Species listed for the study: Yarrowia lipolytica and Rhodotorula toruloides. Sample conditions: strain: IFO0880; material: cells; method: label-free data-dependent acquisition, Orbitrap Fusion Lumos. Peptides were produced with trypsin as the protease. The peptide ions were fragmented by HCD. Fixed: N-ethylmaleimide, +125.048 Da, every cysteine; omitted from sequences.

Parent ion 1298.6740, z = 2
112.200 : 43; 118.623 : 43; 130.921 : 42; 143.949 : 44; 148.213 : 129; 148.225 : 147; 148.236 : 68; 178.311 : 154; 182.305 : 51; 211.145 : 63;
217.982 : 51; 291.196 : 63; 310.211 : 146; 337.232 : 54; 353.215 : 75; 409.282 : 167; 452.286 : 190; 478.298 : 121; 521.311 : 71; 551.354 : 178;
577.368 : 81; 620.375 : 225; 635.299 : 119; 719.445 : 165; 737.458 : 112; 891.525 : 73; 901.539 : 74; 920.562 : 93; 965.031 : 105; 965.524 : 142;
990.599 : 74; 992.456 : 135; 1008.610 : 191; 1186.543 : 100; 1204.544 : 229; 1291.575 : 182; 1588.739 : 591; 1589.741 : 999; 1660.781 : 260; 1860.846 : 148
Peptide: AAPLVVSVSLAPSLSPDGQTAGSGATDK, highly likely, 90%
Modifications: none; Mass error: -2.2 ppm; Matched intensity: 66%; Backbone bonds with an ion: 9 of 27; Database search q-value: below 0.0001; Precursor neutral mass: 2595.333 Da; Termini: one end was not made by the enzyme
Fragment assignments: PL internal (211.145) | PLV internal (310.211) | b4 (353.215) | PLVV internal (409.282) | b5 (452.286) | b6 (551.354) | b7-H2O (620.375) | y7 (635.299) | b8-H2O (719.445) | b8 (737.458) | b11-H2O (990.599) | y11 (992.456) | b11 (1008.610) | y13-H2O (1186.543) | y13 (1204.544) | y14 (1291.575) | y17 (1588.739) | y17 M+1 (1589.741)